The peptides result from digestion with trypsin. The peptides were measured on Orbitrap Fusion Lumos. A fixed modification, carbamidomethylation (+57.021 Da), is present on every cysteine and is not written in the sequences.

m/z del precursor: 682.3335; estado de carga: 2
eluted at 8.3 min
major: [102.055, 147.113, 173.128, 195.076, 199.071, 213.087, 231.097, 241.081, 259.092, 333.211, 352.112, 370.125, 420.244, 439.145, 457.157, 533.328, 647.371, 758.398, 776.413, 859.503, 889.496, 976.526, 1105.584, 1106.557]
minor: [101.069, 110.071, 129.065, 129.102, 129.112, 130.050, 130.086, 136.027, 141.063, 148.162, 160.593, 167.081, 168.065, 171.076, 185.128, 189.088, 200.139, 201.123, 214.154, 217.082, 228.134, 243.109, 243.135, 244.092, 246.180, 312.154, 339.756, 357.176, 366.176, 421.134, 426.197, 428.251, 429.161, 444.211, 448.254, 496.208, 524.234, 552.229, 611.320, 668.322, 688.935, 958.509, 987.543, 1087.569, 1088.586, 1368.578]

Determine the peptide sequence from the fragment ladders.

The precursor ion at m/z 682.3335 carries charge 2+, so its neutral mass is 1362.652 Da.

The y-ion series, read from the C-terminus, with a start of 19.018 (water plus a proton):
y1 147.113: +128.095 = K
y2 246.180: +99.067 = V
y3 333.211: +87.031 = S
y4 420.244: +87.033 = S
y5 533.328: +113.084 = L/I
y6 647.371: +114.043 = N
y7 776.413: +129.042 = E
y8 889.496: +113.083 = L/I
y9 976.526: +87.030 = S
Last y ion to whole peptide (MH+): 387.13 = a gap (residues unknown)

Partial sequence: [387.13 Da]SLENLSSVK. L stands for leucine or isoleucine, which have the same mass.

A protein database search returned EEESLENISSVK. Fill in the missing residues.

Gap 387.13 -> EEE (387.128)
Calculated mass 1362.651 Da; observed 1362.652 Da.

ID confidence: 0.99
Peak labels:
102.055,a1
129.102,y1-H2O
130.086,y1-NH3
147.113,y1
173.128,int. SL-CO
189.088,int. ES-CO
199.071,int. ES-H2O
200.139,int. NI-CO
201.123,int. SL
217.082,int. ES
228.134,int. NI
231.097,a2
241.081,b2-H2O
243.135,int. LE
244.092,int. EN
246.180,y2
259.092,b2
333.211,y3
357.176,int. LEN
370.125,b3-H2O
420.244,y4
444.211,int. SLEN
457.157,b4-H2O
533.328,y5
647.371,y6
758.398,y7-H2O
776.413,y7
889.496,y8
958.509,y9-H2O
976.526,y9
1087.569,y10-H2O